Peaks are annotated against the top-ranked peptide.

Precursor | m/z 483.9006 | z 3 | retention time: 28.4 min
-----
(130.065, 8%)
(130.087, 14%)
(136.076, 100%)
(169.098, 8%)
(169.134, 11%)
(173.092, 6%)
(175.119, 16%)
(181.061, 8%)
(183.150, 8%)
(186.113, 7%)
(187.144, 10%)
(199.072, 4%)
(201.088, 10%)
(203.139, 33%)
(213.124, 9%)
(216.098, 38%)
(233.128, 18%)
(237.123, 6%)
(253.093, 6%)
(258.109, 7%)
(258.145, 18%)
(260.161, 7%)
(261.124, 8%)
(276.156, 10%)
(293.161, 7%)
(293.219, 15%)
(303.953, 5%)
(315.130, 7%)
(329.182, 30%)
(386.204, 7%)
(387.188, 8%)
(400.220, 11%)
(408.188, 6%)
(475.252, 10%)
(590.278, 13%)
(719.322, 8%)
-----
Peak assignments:
130.09,y1-17
136.08,immonium Y
169.10,AP internal
173.09,AE-28 internal
199.07,b2-17
201.09,AE internal
216.10,b2
233.13,PY-28 internal
258.11,QE internal
258.15,y2-18
261.12,PY internal
276.16,y2
315.13,DAQ internal
329.18,b3
386.20,y3-18
387.19,y3-17
400.22,b4
475.25,y4
590.28,y5
719.32,y6
Candidate peptides: {"SQLAPYAEDAQEK": "firm"}
PTMs: none; Calculated mass: 1448.6783 Da; Mass error: +1.1 ppm; Protein: Apolipoprotein A-IV (APOA4, F6RZ27); Neutral mass: 1448.680 Da

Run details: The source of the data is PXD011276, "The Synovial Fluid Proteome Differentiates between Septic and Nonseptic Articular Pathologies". Origin (species): Equus caballus. Conditions of this sample: material: synovial fluid; health: osteochondrosis; extract: ProteoMiner low-abundance protein enrichment, on-bead tryptic digest. Protein cleavage by trypsin. The data come from Q Exactive.